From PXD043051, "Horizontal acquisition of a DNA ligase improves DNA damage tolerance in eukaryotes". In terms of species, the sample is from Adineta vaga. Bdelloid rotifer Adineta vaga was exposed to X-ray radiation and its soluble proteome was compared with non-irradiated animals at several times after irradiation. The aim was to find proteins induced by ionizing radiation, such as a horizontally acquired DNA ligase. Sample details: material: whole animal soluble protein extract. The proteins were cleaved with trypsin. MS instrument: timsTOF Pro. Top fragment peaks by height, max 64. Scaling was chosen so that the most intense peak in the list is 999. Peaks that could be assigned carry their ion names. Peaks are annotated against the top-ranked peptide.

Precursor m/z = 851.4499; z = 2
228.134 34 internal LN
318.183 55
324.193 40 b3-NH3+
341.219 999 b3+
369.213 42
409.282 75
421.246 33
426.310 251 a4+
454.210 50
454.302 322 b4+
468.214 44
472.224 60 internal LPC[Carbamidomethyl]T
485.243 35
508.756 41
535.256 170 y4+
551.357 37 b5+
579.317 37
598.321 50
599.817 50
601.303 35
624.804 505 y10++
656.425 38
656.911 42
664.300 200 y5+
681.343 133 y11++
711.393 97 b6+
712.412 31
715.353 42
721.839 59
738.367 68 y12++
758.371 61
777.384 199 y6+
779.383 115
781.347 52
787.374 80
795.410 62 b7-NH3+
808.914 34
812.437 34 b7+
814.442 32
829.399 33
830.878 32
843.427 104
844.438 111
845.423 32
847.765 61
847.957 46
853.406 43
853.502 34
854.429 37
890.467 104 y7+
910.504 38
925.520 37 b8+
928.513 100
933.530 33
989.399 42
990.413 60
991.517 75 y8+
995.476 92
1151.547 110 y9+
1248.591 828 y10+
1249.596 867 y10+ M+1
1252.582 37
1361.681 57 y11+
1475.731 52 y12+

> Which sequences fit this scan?
LLNLPC[Carbamidomethyl]TLLEC[Carbamidomethyl]DLK, 0.99

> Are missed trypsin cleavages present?
None present.

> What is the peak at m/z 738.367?
The ion y12++ gives the peak at m/z 738.367; it corresponds to the last 12 residues (NLPCTLLECDLK), charge 2+.

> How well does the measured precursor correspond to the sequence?
The theoretical value, m/z 851.4493, yields a relative error of +0.7 ppm.